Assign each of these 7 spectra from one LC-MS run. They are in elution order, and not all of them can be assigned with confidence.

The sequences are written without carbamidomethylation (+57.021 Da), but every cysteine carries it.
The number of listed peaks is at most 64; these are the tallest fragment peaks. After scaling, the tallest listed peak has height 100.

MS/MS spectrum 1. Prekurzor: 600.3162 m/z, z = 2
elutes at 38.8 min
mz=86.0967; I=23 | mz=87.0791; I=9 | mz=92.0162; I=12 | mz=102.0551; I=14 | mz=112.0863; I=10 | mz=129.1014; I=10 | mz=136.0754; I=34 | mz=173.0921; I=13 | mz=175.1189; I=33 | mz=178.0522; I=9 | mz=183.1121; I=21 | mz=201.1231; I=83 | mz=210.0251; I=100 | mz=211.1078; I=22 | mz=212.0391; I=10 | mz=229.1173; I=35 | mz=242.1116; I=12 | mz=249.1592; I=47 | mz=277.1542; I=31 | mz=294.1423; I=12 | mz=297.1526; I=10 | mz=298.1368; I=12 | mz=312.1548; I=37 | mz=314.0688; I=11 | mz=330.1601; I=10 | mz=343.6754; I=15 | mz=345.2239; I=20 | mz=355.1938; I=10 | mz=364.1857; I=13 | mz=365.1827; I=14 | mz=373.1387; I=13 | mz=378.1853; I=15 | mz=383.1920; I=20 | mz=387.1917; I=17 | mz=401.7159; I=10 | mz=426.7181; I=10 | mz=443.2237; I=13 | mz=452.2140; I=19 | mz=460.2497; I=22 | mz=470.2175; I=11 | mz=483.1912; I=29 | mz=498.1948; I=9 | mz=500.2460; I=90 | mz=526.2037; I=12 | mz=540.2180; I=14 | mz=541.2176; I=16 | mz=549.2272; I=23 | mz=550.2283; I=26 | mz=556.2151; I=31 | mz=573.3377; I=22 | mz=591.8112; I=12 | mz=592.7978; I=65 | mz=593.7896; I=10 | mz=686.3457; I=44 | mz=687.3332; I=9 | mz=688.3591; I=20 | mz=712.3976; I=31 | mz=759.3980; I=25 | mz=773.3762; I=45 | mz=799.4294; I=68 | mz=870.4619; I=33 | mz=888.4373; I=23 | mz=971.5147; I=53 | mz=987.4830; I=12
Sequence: EVTASLVGAD(-18.01)AGK
Probability correct: 0.85
Close rivals: none close
Molecular formula: C51H86N14O19; Matched intensity: 35%; Species: Synechocystis sp.; Residues whose order the peaks leave open: E1-V2, L6-V7, A9-K13
Peak annotations:
mz=86.0967; I=23; id=L/I immonium | mz=87.0791; I=9; id=? | mz=92.0162; I=12; id=? | mz=102.0551; I=14; id=a1 | mz=112.0863; I=10; id=? | mz=129.1014; I=10; id=y1-18 | mz=136.0754; I=34; id=? | mz=173.0921; I=13; id=? | mz=175.1189; I=33; id=? | mz=178.0522; I=9; id=? | mz=183.1121; I=21; id=? | mz=201.1231; I=83; id=a2 | mz=210.0251; I=100; id=? | mz=211.1078; I=22; id=b2-18 | mz=212.0391; I=10; id=? | mz=229.1173; I=35; id=b2 | mz=242.1116; I=12; id=y6-17^2 | mz=249.1592; I=47; id=? | mz=277.1542; I=31; id=? | mz=294.1423; I=12; id=? | mz=297.1526; I=10; id=? | mz=298.1368; I=12; id=? | mz=312.1548; I=37; id=b3-18 | mz=314.0688; I=11; id=? | mz=330.1601; I=10; id=? | mz=343.6754; I=15; id=? | mz=345.2239; I=20; id=? | mz=355.1938; I=10; id=? | mz=364.1857; I=13; id=? | mz=365.1827; I=14; id=? | mz=373.1387; I=13; id=? | mz=378.1853; I=15; id=? | mz=383.1920; I=20; id=b4-18 | mz=387.1917; I=17; id=? | mz=401.7159; I=10; id=? | mz=426.7181; I=10; id=? | mz=443.2237; I=13; id=y5 | mz=452.2140; I=19; id=? | mz=460.2497; I=22; id=? | mz=470.2175; I=11; id=? | mz=483.1912; I=29; id=? | mz=498.1948; I=9; id=? | mz=500.2460; I=90; id=y6 | mz=526.2037; I=12; id=? | mz=540.2180; I=14; id=? | mz=541.2176; I=16; id=? | mz=549.2272; I=23; id=? | mz=550.2283; I=26; id=? | mz=556.2151; I=31; id=? | mz=573.3377; I=22; id=? | mz=591.8112; I=12; id=? | mz=592.7978; I=65; id=? | mz=593.7896; I=10; id=? | mz=686.3457; I=44; id=? | mz=687.3332; I=9; id=? | mz=688.3591; I=20; id=? | mz=712.3976; I=31; id=y8 | mz=759.3980; I=25; id=? | mz=773.3762; I=45; id=? | mz=799.4294; I=68; id=y9 | mz=870.4619; I=33; id=y10 | mz=888.4373; I=23; id=? | mz=971.5147; I=53; id=y11 | mz=987.4830; I=12; id=?

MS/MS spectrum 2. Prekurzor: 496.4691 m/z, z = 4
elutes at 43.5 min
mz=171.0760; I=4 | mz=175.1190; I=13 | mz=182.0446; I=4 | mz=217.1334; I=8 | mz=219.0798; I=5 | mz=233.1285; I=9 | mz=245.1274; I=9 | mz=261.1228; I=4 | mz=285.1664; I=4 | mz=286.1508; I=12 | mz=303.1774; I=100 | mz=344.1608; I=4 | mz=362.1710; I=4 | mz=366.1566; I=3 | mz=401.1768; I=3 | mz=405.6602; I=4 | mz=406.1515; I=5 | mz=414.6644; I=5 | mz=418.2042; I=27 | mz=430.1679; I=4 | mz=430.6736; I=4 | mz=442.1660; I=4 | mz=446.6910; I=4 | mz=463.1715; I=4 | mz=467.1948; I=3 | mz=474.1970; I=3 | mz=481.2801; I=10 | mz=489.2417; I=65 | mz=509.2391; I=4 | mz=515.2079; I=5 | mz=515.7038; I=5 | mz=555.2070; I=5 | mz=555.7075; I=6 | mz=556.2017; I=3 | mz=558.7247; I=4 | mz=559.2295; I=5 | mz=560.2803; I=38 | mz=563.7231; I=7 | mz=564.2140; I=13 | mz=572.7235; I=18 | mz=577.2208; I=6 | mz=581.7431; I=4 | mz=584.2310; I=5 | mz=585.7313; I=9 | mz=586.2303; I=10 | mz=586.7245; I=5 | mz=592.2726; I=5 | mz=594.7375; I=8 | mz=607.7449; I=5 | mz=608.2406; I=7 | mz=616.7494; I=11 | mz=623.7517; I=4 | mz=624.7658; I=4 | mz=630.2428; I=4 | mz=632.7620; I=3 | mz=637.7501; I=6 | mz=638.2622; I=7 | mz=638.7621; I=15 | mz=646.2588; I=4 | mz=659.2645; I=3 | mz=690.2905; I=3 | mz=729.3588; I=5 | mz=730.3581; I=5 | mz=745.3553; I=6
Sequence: FPYTTQTQGNNFAADQR + an aluminium ion in place of three protons (+23.958 Da) (site open)
Probability correct: 0.40
Close rivals: none close
Peak annotations:
mz=171.0760; I=4; id=? | mz=175.1190; I=13; id=y1 | mz=182.0446; I=4; id=? | mz=217.1334; I=8; id=a2 | mz=219.0798; I=5; id=? | mz=233.1285; I=9; id=? | mz=245.1274; I=9; id=b2 | mz=261.1228; I=4; id=? | mz=285.1664; I=4; id=y2-18 | mz=286.1508; I=12; id=y2-17 | mz=303.1774; I=100; id=y2 | mz=344.1608; I=4; id=int. PYT-18 | mz=362.1710; I=4; id=int. PYT | mz=366.1566; I=3; id=y6^2 | mz=401.1768; I=3; id=int. TQGN | mz=405.6602; I=4; id=? | mz=406.1515; I=5; id=? | mz=414.6644; I=5; id=y7-17^2 | mz=418.2042; I=27; id=? | mz=430.1679; I=4; id=? | mz=430.6736; I=4; id=? | mz=442.1660; I=4; id=y3 | mz=446.6910; I=4; id=? | mz=463.1715; I=4; id=? | mz=467.1948; I=3; id=? | mz=474.1970; I=3; id=? | mz=481.2801; I=10; id=? | mz=489.2417; I=65; id=? | mz=509.2391; I=4; id=b4 | mz=515.2079; I=5; id=? | mz=515.7038; I=5; id=? | mz=555.2070; I=5; id=? | mz=555.7075; I=6; id=? | mz=556.2017; I=3; id=? | mz=558.7247; I=4; id=? | mz=559.2295; I=5; id=? | mz=560.2803; I=38; id=? | mz=563.7231; I=7; id=? | mz=564.2140; I=13; id=? | mz=572.7235; I=18; id=? | mz=577.2208; I=6; id=? | mz=581.7431; I=4; id=? | mz=584.2310; I=5; id=y5 | mz=585.7313; I=9; id=? | mz=586.2303; I=10; id=? | mz=586.7245; I=5; id=? | mz=592.2726; I=5; id=b5-18 | mz=594.7375; I=8; id=? | mz=607.7449; I=5; id=? | mz=608.2406; I=7; id=? | mz=616.7494; I=11; id=? | mz=623.7517; I=4; id=? | mz=624.7658; I=4; id=? | mz=630.2428; I=4; id=? | mz=632.7620; I=3; id=? | mz=637.7501; I=6; id=? | mz=638.2622; I=7; id=? | mz=638.7621; I=15; id=? | mz=646.2588; I=4; id=? | mz=659.2645; I=3; id=? | mz=690.2905; I=3; id=? | mz=729.3588; I=5; id=? | mz=730.3581; I=5; id=? | mz=745.3553; I=6; id=?

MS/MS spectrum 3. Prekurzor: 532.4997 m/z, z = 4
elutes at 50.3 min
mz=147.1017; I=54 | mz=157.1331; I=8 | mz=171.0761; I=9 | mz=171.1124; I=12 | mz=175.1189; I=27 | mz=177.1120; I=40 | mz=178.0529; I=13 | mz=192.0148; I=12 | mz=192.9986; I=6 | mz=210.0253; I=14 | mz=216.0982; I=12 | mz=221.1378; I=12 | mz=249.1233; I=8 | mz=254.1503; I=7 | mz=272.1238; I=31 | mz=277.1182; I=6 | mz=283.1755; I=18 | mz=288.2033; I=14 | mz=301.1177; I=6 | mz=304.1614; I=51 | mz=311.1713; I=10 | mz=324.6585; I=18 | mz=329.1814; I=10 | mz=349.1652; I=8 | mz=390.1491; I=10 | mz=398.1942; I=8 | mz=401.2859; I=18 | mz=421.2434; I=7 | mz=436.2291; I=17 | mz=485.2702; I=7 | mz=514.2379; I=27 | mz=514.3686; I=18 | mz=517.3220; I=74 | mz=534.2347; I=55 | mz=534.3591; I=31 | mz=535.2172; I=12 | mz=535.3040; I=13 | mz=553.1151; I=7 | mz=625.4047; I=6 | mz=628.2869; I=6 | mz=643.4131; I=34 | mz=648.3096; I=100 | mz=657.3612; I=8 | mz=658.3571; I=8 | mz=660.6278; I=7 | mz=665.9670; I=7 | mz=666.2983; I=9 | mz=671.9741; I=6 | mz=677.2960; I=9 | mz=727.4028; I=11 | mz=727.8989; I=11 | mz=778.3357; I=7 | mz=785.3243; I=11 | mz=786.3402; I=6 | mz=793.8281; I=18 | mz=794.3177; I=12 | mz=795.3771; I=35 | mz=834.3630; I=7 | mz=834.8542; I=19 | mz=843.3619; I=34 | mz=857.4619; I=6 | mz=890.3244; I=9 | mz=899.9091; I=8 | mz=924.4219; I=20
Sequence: LGGTIVNIRPYQADSNEQN, carrying a calcium ion in place of two protons (+37.947 Da) at an undetermined site
Probability correct: 0.40
Close rivals: none close
Peak annotations:
mz=147.1017; I=54; id=? | mz=157.1331; I=8; id=? | mz=171.0761; I=9; id=? | mz=171.1124; I=12; id=b2 | mz=175.1189; I=27; id=? | mz=177.1120; I=40; id=? | mz=178.0529; I=13; id=? | mz=192.0148; I=12; id=? | mz=192.9986; I=6; id=? | mz=210.0253; I=14; id=? | mz=216.0982; I=12; id=? | mz=221.1378; I=12; id=? | mz=249.1233; I=8; id=? | mz=254.1503; I=7; id=? | mz=272.1238; I=31; id=? | mz=277.1182; I=6; id=? | mz=283.1755; I=18; id=? | mz=288.2033; I=14; id=? | mz=301.1177; I=6; id=? | mz=304.1614; I=51; id=? | mz=311.1713; I=10; id=b4-18 | mz=324.6585; I=18; id=? | mz=329.1814; I=10; id=b4 | mz=349.1652; I=8; id=? | mz=390.1491; I=10; id=? | mz=398.1942; I=8; id=? | mz=401.2859; I=18; id=? | mz=421.2434; I=7; id=? | mz=436.2291; I=17; id=? | mz=485.2702; I=7; id=? | mz=514.2379; I=27; id=? | mz=514.3686; I=18; id=? | mz=517.3220; I=74; id=? | mz=534.2347; I=55; id=? | mz=534.3591; I=31; id=? | mz=535.2172; I=12; id=? | mz=535.3040; I=13; id=? | mz=553.1151; I=7; id=? | mz=625.4047; I=6; id=? | mz=628.2869; I=6; id=? | mz=643.4131; I=34; id=? | mz=648.3096; I=100; id=? | mz=657.3612; I=8; id=? | mz=658.3571; I=8; id=? | mz=660.6278; I=7; id=? | mz=665.9670; I=7; id=? | mz=666.2983; I=9; id=? | mz=671.9741; I=6; id=? | mz=677.2960; I=9; id=? | mz=727.4028; I=11; id=? | mz=727.8989; I=11; id=? | mz=778.3357; I=7; id=? | mz=785.3243; I=11; id=? | mz=786.3402; I=6; id=? | mz=793.8281; I=18; id=y13^2 | mz=794.3177; I=12; id=? | mz=795.3771; I=35; id=? | mz=834.3630; I=7; id=y14-18^2 | mz=834.8542; I=19; id=y14-17^2 | mz=843.3619; I=34; id=y14^2 | mz=857.4619; I=6; id=? | mz=890.3244; I=9; id=? | mz=899.9091; I=8; id=y15^2 | mz=924.4219; I=20; id=?

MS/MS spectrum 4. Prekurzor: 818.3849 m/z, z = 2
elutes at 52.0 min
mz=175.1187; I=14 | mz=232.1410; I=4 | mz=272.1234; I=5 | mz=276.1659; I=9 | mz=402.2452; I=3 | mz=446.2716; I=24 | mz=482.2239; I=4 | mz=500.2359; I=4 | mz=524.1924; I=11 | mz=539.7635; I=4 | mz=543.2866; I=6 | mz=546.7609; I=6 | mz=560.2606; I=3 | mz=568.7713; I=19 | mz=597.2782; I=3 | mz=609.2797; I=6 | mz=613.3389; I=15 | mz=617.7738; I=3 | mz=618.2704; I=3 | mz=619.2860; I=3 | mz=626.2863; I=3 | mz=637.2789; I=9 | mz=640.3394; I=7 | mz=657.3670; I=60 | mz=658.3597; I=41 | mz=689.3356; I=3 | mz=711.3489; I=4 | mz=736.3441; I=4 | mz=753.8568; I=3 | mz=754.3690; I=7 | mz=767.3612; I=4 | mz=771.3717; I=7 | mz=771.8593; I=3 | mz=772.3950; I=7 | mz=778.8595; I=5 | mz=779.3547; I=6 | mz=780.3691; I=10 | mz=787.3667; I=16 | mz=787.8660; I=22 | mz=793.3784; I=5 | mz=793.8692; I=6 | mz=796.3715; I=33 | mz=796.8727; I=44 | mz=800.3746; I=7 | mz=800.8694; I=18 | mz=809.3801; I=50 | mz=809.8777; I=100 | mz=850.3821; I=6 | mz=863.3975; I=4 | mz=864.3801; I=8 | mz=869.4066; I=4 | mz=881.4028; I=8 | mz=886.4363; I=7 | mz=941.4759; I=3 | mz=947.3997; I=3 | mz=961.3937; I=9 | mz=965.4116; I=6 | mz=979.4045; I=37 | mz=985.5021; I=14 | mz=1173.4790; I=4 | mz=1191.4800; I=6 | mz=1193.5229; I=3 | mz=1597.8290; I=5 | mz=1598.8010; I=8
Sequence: unassigned

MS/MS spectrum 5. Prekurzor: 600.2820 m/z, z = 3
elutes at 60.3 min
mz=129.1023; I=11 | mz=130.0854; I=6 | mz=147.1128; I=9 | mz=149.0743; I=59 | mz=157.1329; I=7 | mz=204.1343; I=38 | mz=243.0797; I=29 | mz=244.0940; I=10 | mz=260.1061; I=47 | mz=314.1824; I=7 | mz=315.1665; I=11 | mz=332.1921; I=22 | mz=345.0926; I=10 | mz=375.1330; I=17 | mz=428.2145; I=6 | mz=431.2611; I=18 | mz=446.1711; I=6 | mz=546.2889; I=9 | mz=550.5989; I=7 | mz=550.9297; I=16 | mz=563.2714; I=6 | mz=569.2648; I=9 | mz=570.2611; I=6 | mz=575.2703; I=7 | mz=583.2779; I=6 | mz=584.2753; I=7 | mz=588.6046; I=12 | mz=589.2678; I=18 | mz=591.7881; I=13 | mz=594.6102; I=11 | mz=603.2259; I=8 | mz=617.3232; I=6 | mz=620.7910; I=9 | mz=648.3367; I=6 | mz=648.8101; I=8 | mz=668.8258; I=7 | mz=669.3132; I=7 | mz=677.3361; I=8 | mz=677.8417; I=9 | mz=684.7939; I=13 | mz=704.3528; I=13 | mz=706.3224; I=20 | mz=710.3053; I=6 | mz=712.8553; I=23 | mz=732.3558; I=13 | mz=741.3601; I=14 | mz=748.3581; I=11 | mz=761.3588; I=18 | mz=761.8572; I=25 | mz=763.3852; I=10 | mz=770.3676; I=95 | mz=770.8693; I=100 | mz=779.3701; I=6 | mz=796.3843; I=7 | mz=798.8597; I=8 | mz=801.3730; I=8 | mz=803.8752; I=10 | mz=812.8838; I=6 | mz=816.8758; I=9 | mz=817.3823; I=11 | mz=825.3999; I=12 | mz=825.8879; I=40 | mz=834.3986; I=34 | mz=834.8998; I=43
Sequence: unknown

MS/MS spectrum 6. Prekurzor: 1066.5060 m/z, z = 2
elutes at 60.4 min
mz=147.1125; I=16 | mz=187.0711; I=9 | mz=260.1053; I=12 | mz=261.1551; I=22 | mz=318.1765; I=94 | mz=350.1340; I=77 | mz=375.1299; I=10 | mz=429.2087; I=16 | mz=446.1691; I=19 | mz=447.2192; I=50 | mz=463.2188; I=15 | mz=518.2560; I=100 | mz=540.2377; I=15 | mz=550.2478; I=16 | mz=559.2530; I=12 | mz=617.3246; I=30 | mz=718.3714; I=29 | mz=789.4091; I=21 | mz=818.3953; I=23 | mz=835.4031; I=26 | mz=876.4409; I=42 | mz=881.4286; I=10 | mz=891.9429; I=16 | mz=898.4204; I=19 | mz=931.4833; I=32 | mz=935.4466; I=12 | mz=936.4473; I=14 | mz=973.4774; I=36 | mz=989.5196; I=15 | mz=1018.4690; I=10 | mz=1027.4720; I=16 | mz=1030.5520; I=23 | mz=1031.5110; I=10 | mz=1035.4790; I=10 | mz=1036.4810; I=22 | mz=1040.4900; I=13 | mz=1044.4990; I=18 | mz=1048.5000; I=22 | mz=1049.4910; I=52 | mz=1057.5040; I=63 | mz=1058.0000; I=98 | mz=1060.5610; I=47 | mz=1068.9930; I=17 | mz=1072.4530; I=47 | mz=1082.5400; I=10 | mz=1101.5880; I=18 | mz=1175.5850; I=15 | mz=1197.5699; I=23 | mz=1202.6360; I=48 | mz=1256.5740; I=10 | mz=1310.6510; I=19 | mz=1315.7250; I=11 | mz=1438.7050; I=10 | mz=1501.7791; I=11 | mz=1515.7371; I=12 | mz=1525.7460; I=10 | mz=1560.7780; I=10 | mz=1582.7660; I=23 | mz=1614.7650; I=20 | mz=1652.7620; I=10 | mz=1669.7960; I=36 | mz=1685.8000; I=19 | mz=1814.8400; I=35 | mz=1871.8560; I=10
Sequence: GEYLSGSQLDALSATVAEGNK, carrying a sodium ion in place of a proton (+21.982 Da) at an undetermined site
Probability correct: 0.90
Close rivals: none close
Species: Synechocystis sp.
Peak annotations:
mz=147.1125; I=16; id=y1 | mz=187.0711; I=9; id=b2 | mz=260.1053; I=12; id=? | mz=261.1551; I=22; id=y2 | mz=318.1765; I=94; id=y3 | mz=350.1340; I=77; id=b3 | mz=375.1299; I=10; id=? | mz=429.2087; I=16; id=y4-18 | mz=446.1691; I=19; id=? | mz=447.2192; I=50; id=y4 | mz=463.2188; I=15; id=b4 | mz=518.2560; I=100; id=y5 | mz=540.2377; I=15; id=? | mz=550.2478; I=16; id=b5 | mz=559.2530; I=12; id=? | mz=617.3246; I=30; id=y6 | mz=718.3714; I=29; id=y7 | mz=789.4091; I=21; id=y8 | mz=818.3953; I=23; id=? | mz=835.4031; I=26; id=y17^2 | mz=876.4409; I=42; id=y9 | mz=881.4286; I=10; id=? | mz=891.9429; I=16; id=y18^2 | mz=898.4204; I=19; id=? | mz=931.4833; I=32; id=? | mz=935.4466; I=12; id=b9 | mz=936.4473; I=14; id=b9 13C | mz=973.4774; I=36; id=y19^2 | mz=989.5196; I=15; id=y10 | mz=1018.4690; I=10; id=? | mz=1027.4720; I=16; id=? | mz=1030.5520; I=23; id=? | mz=1031.5110; I=10; id=? | mz=1035.4790; I=10; id=? | mz=1036.4810; I=22; id=? | mz=1040.4900; I=13; id=? | mz=1044.4990; I=18; id=? | mz=1048.5000; I=22; id=? | mz=1049.4910; I=52; id=? | mz=1057.5040; I=63; id=p-18^2 | mz=1058.0000; I=98; id=p-17^2 | mz=1060.5610; I=47; id=y11 | mz=1068.9930; I=17; id=? | mz=1072.4530; I=47; id=b10 | mz=1082.5400; I=10; id=? | mz=1101.5880; I=18; id=? | mz=1175.5850; I=15; id=? | mz=1197.5699; I=23; id=y12 | mz=1202.6360; I=48; id=? | mz=1256.5740; I=10; id=b12 | mz=1310.6510; I=19; id=y13 | mz=1315.7250; I=11; id=? | mz=1438.7050; I=10; id=y14 | mz=1501.7791; I=11; id=? | mz=1515.7371; I=12; id=? | mz=1525.7460; I=10; id=y15 | mz=1560.7780; I=10; id=? | mz=1582.7660; I=23; id=y16 | mz=1614.7650; I=20; id=b16 | mz=1652.7620; I=10; id=y17-17 | mz=1669.7960; I=36; id=y17 | mz=1685.8000; I=19; id=b17 | mz=1814.8400; I=35; id=b18 | mz=1871.8560; I=10; id=b19

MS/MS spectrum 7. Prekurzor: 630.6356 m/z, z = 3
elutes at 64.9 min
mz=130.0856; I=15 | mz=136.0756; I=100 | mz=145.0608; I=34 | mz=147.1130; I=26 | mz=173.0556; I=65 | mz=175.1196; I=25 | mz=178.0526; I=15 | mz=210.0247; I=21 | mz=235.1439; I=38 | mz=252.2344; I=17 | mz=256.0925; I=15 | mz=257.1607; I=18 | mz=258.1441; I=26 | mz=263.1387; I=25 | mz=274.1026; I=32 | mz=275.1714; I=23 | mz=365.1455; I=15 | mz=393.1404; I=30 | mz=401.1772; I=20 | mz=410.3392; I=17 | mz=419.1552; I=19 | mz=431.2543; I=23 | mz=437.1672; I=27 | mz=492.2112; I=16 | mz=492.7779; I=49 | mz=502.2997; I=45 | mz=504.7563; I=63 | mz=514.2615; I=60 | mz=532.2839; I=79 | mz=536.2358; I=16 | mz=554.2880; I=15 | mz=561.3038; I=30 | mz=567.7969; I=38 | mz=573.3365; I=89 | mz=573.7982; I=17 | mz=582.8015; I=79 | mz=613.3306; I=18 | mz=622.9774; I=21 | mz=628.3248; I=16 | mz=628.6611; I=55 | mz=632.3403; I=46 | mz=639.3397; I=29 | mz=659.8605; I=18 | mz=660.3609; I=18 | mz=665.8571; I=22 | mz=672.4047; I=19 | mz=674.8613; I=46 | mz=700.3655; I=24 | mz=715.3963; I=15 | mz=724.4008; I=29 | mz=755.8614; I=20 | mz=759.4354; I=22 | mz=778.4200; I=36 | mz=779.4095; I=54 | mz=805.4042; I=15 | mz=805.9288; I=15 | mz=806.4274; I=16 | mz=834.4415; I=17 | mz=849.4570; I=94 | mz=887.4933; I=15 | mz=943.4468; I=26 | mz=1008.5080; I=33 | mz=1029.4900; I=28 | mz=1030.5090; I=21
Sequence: YVTYATFTGDASVLED(-18.01)R
Probability correct: 0.30
Close rivals: YVTYATFTGDASVLE(-18.01)DR (0.05)
Peak annotations, assuming the first:
mz=130.0856; I=15; id=? | mz=136.0756; I=100; id=Y immonium | mz=145.0608; I=34; id=? | mz=147.1130; I=26; id=? | mz=173.0556; I=65; id=? | mz=175.1196; I=25; id=y1 | mz=178.0526; I=15; id=? | mz=210.0247; I=21; id=? | mz=235.1439; I=38; id=a2 | mz=252.2344; I=17; id=? | mz=256.0925; I=15; id=? | mz=257.1607; I=18; id=? | mz=258.1441; I=26; id=? | mz=263.1387; I=25; id=b2 | mz=274.1026; I=32; id=? | mz=275.1714; I=23; id=? | mz=365.1455; I=15; id=? | mz=393.1404; I=30; id=? | mz=401.1772; I=20; id=y3 | mz=410.3392; I=17; id=? | mz=419.1552; I=19; id=? | mz=431.2543; I=23; id=? | mz=437.1672; I=27; id=? | mz=492.2112; I=16; id=? | mz=492.7779; I=49; id=? | mz=502.2997; I=45; id=? | mz=504.7563; I=63; id=? | mz=514.2615; I=60; id=y4 | mz=532.2839; I=79; id=? | mz=536.2358; I=16; id=? | mz=554.2880; I=15; id=? | mz=561.3038; I=30; id=? | mz=567.7969; I=38; id=? | mz=573.3365; I=89; id=? | mz=573.7982; I=17; id=? | mz=582.8015; I=79; id=? | mz=613.3306; I=18; id=y5 | mz=622.9774; I=21; id=? | mz=628.3248; I=16; id=? | mz=628.6611; I=55; id=? | mz=632.3403; I=46; id=? | mz=639.3397; I=29; id=? | mz=659.8605; I=18; id=? | mz=660.3609; I=18; id=? | mz=665.8571; I=22; id=? | mz=672.4047; I=19; id=? | mz=674.8613; I=46; id=? | mz=700.3655; I=24; id=y6 | mz=715.3963; I=15; id=? | mz=724.4008; I=29; id=? | mz=755.8614; I=20; id=? | mz=759.4354; I=22; id=? | mz=778.4200; I=36; id=? | mz=779.4095; I=54; id=? | mz=805.4042; I=15; id=? | mz=805.9288; I=15; id=? | mz=806.4274; I=16; id=? | mz=834.4415; I=17; id=? | mz=849.4570; I=94; id=? | mz=887.4933; I=15; id=? | mz=943.4468; I=26; id=y9 | mz=1008.5080; I=33; id=? | mz=1029.4900; I=28; id=? | mz=1030.5090; I=21; id=?

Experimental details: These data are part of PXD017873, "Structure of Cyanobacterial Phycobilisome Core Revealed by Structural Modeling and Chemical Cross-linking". Sample: Synechocystis sp. PCC 6803 substr. GT-S. Phycobilisome core was cross-linked with BS3-H12/D12 (10-, 50- or 100-fold excess), quenched with Tris, desalted and acetone precipitated. It was reduced with TCEP, alkylated with iodoacetamide and digested with Lys-C and trypsin, then analysed by LC-MS/MS on a Q Exactive HF. Sample details: treatment: BS3 chemical cross-linking. Enzyme used for proteolysis: trypsin. Mass spectrometer used: Q Exactive HF.